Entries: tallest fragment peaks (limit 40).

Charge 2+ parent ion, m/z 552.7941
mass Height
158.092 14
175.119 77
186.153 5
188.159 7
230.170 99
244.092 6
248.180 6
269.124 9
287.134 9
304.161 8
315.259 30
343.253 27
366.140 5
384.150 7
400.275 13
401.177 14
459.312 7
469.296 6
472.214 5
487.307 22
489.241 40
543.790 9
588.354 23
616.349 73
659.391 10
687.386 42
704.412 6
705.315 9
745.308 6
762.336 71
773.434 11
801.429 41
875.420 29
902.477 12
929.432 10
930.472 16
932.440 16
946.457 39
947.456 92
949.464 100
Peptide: [+229.1629]-IGSEANER (confident)
PTMs: a TMT 6/10/11-plex tag on the N-terminus
Molecular formula: C42[13C]4H78N13[15N]O17
Monoisotopic mass: 1103.5774 Da
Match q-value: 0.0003
Protein match: Inositol polyphosphate 1-phosphatase (Ipp, O76455)
Species: Drosophila melanogaster
Observed mass: 1103.574 Da
Stretches of unproven order: none
Peak labels:
158.092  y1-NH3
175.119  y1
230.170  intact tag
244.092  internal NE
287.134  y2-NH3
304.161  y2
315.259  a1
343.253  b1
400.275  b2
401.177  y3-NH3
459.312  a3
469.296  b3-H2O
472.214  y4-NH3
487.307  b3
489.241  y4
543.790  parent-H2O^2+
588.354  a4
616.349  b4
659.391  a5
687.386  b5
705.315  y6
745.308  y7-NH3
762.336  y7
773.434  a6
801.429  b6
902.477  a7
930.472  b7

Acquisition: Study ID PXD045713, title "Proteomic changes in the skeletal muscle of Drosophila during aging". Sample species: Drosophila melanogaster. Peptides were generated by digestion with trypsin. MS2 spectra: HCD, acquired on Orbitrap Fusion.